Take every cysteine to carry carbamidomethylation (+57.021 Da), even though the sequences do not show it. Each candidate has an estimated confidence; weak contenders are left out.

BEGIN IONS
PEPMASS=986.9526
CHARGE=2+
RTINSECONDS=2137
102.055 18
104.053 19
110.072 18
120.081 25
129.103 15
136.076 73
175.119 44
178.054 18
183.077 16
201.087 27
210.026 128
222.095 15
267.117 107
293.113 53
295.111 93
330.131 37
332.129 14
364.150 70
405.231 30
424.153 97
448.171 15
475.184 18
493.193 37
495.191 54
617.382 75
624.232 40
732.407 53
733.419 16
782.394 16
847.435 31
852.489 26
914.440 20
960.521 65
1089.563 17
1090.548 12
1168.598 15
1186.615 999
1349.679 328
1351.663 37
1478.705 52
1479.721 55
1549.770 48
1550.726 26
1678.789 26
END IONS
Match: MYEAEYPELDDLVMVR (near certain, 99%)
Calculated monoisotopic mass: 1971.8958 Da
Precursor mass error: -2.6 ppm
Bonds covered: 12 of 15
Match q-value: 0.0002
Source protein: Eukaryotic initiation factor, putative (ACA1_163130, L8H146)
Protein's organism: Acanthamoeba castellanii
Neutral mass: 1971.891 Da
Matched peaks:
- y10, 1186.615
- y11, 1349.679
- a2, 267.117
- b3, 424.153
- b2, 295.111
- y5, 617.382
- immonium Y, 136.076
- internal YEA, 364.150
- y8, 960.521
- b4, 495.191
- y6, 732.407
- internal YE, 293.113
- y13, 1549.770
- y1, 175.119
- b5, 624.232
- internal EAE, 330.131
- internal YEAE, 493.193
- y7, 847.435
- y3, 405.231
- internal EA, 201.087
- y14, 1678.789
- immonium M, 104.053
- immonium E, 102.055
- y9, 1089.563
- internal EA-18, 183.077
- y10-18, 1168.598

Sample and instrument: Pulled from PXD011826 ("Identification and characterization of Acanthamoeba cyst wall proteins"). Organism(s): Acanthamoeba castellanii str. Neff. Proteomic identification of cyst wall proteins of Acanthamoeba castellanii from purified mature cyst walls. Biological replicates were digested in solution or in gel with trypsin or chymotrypsin and analysed by LC-MS/MS to identify lectin families. Sample details: strain: Neff; material: purified mature cyst walls. Protein cleavage by trypsin.